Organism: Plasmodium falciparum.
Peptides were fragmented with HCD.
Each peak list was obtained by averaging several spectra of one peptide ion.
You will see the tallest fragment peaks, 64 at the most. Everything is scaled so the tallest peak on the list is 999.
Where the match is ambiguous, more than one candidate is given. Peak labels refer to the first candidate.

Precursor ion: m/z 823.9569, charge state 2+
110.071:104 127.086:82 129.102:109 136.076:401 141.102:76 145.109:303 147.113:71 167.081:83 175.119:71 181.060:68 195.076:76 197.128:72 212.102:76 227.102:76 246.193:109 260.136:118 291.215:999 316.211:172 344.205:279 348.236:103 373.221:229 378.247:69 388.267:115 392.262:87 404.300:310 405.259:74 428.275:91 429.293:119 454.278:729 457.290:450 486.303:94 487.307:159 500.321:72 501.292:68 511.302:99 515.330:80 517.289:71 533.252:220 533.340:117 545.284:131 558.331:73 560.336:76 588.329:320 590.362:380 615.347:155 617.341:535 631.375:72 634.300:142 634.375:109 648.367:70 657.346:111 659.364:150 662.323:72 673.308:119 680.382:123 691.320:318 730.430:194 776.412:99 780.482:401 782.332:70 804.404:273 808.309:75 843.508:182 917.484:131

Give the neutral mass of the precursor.
The calculation (m/z − 1.00728) × 2 returns 1645.899 Da.

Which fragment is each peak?
291.22 -> y1, 454.28 -> y2, 617.34 -> y3, 730.43 -> y4, 843.51 -> y5, 533.25 -> b3, 634.30 -> b4, 691.32 -> b5, 804.40 -> b6, 917.48 -> b7, 673.31 -> b5-H2O, 776.41 -> a6, 136.08 -> Y immonium, 145.11 -> tag ion

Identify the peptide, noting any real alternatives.
(+144.10)-VC(+57.02)ETGILLYYK(+144.10) (very high, 98%)